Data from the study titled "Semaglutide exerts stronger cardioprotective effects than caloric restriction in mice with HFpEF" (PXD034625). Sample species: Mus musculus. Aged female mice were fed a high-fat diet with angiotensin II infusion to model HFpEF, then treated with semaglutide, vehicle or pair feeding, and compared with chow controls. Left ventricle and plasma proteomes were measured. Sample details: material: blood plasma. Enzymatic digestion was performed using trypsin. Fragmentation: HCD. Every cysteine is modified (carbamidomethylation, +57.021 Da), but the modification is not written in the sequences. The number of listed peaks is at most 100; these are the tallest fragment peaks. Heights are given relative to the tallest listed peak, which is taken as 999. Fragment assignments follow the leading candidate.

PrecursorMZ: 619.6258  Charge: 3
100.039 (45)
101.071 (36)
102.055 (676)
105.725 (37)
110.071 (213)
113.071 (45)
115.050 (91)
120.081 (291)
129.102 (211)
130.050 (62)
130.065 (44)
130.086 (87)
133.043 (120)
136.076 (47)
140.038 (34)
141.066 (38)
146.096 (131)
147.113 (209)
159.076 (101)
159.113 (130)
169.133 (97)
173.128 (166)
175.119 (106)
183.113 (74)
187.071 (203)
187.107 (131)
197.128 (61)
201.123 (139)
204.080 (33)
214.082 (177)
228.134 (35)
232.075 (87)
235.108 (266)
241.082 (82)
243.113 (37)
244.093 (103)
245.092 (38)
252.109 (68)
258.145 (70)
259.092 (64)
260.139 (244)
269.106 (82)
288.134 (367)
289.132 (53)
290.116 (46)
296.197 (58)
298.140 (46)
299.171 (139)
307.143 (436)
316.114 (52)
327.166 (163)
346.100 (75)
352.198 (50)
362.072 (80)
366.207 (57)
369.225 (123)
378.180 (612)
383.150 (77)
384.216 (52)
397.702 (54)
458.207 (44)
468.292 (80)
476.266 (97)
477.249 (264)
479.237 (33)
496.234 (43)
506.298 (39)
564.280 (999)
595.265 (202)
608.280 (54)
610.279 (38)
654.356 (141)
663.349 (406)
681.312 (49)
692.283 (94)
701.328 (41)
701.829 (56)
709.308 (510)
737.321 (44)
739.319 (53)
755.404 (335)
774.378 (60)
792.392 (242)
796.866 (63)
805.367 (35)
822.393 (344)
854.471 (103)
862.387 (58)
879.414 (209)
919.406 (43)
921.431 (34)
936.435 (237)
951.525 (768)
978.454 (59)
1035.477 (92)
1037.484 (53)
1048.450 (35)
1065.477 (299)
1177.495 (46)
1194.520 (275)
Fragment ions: 147.11 = y(1) +K, 307.14 = y(2) +C, 378.18 = y(3) +A, 477.25 = y(4) +V, 564.28 = y(5) +S, 663.35 = y(6) +V, 792.39 = y(7) +E, 921.43 = y(8) +E, 978.45 = y(9) +G, 1035.48 = y(10) +G, 100.04 = b(1) +(fo)-A, 214.08 = b(2) +N, 327.17 = b(3) +L, 458.21 = b(4) +M, 595.27 = b(5) +H, 298.14 = b(5)^2+, 709.31 = b(6) +N, 822.39 = b(7) +L, 879.41 = b(8) +G, 936.44 = b(9) +G, 1065.48 = b(10) +E, 1194.52 = b(11) +E, 129.10 = y(1)-H2O, 130.09 = y(1)-NH3, 290.12 = y(2)-NH3, 774.38 = y(7)-H2O, 289.13 = b(5)-H2O^2+, 692.28 = b(6)-NH3, 805.37 = b(7)-NH3, 862.39 = b(8)-NH3, 919.41 = b(9)-NH3, 1048.45 = b(10)-NH3, 1177.50 = b(11)-NH3, 299.17 = a(3), 681.31 = a(6), 1037.48 = a(10), 115.05 = int GG, 159.08 = int GE-CO, 159.11 = int VS-CO, 187.07 = int GE, 187.11 = int VS, 204.08 = int AC-CO, 228.13 = int NL, 232.08 = int AC, 241.08 = int EE-H2O, 244.09 = int GGE, 252.11 = int HN, 258.15 = int SVA, 259.09 = int EE, 269.11 = int MH, 316.11 = int GEE, 383.15 = int MHN, 496.23 = int NLMH, 102.06 = immonium E, 110.07 = immonium H, 133.04 = immonium C(cam)
Match: (fo)-ANLMHNLGGEEVSVACK (confidence 90%)
Modifications: formylation on the N-terminus; Elemental formula: C76H125N23O27S2; Calculated monoisotopic mass: 1855.8557 Da; Matched intensity: 66%; Cleavages seen: 16 of 16; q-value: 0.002; From protein: Alpha-2-HS-glycoprotein (Ahsg, P29699); Species: Mus musculus; Observed mass: 1855.856 Da; Order taken from the database: none